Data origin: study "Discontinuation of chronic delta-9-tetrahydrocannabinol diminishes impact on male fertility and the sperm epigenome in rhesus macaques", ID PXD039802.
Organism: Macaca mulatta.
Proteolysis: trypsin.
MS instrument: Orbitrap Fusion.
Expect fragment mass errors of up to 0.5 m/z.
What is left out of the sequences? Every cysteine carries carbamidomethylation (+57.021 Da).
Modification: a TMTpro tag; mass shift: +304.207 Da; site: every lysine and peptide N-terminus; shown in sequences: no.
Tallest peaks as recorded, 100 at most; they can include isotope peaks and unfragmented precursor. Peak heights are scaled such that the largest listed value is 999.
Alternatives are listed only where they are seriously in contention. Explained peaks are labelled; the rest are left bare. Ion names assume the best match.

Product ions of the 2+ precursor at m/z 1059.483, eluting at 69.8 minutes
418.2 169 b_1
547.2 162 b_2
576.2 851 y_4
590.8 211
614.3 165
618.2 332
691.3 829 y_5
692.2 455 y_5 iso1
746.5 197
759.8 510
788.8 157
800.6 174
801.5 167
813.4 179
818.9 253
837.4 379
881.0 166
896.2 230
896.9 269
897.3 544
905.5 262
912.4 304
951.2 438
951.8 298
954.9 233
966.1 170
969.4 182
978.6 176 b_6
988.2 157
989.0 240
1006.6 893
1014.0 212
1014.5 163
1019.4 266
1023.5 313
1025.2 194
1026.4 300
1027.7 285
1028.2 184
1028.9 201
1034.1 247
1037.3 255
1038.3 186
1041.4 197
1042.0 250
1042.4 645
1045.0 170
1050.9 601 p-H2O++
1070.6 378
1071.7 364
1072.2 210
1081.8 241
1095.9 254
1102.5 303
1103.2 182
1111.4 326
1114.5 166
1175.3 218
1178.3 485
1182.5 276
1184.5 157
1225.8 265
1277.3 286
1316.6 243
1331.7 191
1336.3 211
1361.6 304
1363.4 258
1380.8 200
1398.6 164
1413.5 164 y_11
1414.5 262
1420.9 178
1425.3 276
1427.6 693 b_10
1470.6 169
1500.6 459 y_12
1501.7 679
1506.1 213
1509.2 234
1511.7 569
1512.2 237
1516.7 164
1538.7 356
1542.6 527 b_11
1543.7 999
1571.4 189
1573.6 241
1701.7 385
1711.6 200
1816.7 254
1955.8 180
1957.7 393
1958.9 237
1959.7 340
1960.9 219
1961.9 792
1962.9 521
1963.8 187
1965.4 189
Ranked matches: {"LEASLCSCSDDCLQR": "very strong"}
Chemical formula: C77[13C]7H141N23[15N]2O32S3 | Backbone bonds with an ion: 7 of 14 | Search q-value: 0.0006 | Measured neutral mass: 2116.951 Da